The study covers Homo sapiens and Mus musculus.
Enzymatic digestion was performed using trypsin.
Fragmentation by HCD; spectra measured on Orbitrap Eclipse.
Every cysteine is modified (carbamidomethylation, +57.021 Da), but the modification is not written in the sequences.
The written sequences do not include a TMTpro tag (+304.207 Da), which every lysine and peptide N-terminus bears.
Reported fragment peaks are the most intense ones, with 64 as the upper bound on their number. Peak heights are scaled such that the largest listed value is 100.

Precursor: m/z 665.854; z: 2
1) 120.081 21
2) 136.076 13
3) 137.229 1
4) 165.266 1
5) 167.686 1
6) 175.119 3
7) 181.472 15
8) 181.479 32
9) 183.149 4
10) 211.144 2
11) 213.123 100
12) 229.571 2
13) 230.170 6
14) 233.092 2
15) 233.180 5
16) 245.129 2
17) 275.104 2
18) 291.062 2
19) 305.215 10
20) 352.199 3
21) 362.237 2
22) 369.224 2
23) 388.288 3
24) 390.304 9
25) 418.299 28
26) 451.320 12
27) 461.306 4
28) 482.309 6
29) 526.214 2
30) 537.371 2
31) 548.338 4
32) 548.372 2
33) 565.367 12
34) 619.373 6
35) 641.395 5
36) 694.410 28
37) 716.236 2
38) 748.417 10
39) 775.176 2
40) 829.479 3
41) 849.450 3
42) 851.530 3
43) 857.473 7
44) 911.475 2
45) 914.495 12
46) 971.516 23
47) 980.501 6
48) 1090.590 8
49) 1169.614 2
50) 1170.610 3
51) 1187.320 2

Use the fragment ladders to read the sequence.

The neutral mass is 1329.693 Da for the 2+ precursor at m/z 665.854.

b ladder (N-terminus first), start = proton (1.007):
b1 418.299: +417.292 = L/I with the terminal +304.21
b2 565.367: +147.068 = F
b3 694.410: +129.043 = E
b4 857.473: +163.063 = Y
b5 914.495: +57.022 = G
b6 971.516: +57.021 = G
Beyond the last b ion, up to the whole peptide (MH+, less water): 341.17 = unidentified residues

So far the sequence reads LFEYGG[341.17 Da], with masses in place of the unread parts. Leu and Ile weigh the same, so both are written L.

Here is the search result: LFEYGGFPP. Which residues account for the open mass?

Gap 341.17 -> FPP (341.174)
Calculated mass 1329.693 Da; observed 1329.693 Da.

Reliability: 99%
What each peak is:
y2: 213.12
b1: 418.30
b3: 694.41
b6: 971.52
imm(F): 120.08
imm(Y): 136.08
b2: 565.37
b5: 914.50
intact tag: 305.22
a1: 390.30
b4: 857.47
a4: 829.48
internal-FP: 245.13
a2: 537.37